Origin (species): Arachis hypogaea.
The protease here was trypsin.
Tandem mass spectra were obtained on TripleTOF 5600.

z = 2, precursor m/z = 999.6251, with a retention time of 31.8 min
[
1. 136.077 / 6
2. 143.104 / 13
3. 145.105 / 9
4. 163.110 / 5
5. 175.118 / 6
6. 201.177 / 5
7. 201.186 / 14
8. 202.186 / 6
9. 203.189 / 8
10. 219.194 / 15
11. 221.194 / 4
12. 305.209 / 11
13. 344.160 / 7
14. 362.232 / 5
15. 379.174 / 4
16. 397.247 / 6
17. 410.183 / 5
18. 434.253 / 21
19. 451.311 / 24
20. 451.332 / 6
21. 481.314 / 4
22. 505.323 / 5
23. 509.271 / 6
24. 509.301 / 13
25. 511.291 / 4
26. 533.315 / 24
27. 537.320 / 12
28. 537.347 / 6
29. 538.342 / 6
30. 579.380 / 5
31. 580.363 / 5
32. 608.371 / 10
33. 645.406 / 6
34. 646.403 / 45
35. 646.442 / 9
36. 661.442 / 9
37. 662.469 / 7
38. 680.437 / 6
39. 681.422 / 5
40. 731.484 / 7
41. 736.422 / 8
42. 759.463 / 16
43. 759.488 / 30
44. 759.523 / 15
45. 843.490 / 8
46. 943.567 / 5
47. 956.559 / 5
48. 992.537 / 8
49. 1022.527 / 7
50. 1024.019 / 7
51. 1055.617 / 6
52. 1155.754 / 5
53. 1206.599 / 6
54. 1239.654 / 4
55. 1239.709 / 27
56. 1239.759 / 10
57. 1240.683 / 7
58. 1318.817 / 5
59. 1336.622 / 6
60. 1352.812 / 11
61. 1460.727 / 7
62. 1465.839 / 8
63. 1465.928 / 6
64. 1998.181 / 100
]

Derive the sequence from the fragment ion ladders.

Converting the precursor at m/z 999.6251 (2+) to neutral mass gives 1997.236 Da.

Beginning at water plus a proton (19.018), read the y ions from the C-terminus:
y1 451.311: +432.293 = K(+304.21)
y2 579.380: +128.069 = Q
y3 680.437: +101.057 = T
y4 843.490: +163.053 = Y
y5 956.559: +113.069 = L/I
y6 1055.617: +99.058 = V
y8 1239.709: +184.092 = a gap, perhaps P + S
y9 1352.812: +113.103 = L/I
From the last y ion to the whole peptide (MH+): 645.43 = unidentified residues

b ions read from the N-terminal end; the starting point is a proton (1.007):
b1 434.253: +433.246 = E with the terminal +304.21
b2 533.315: +99.062 = V
b3 646.403: +113.088 = L/I
b4 759.488: +113.085 = L/I
b6 943.567: +184.079 = a gap, perhaps P + S

Putting the steps together: [+304.2054]-EVLL{184.079}VLYTQK[+304.2054]. This is not a full sequence. Each L may be isoleucine.

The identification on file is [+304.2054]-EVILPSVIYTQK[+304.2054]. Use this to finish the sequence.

184.079: PS, 184.085 by calculation
Its calculated mass is 1997.202 Da, and the precursor gives 1997.236.

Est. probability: 0.99
Fragment ions: y(1) (451.31), y(2) (579.38), y(3) (680.44), y(4) (843.49), y(5) (956.56), y(6) (1055.62), y(8) (1239.71), y(9) (1352.81), b(1) (434.25), b(2) (533.32), b(3) (646.40), b(4) (759.49), b(6) (943.57), b(9) (1318.82), a(2) (505.32), imm. Y (136.08), cleaved tag (305.21)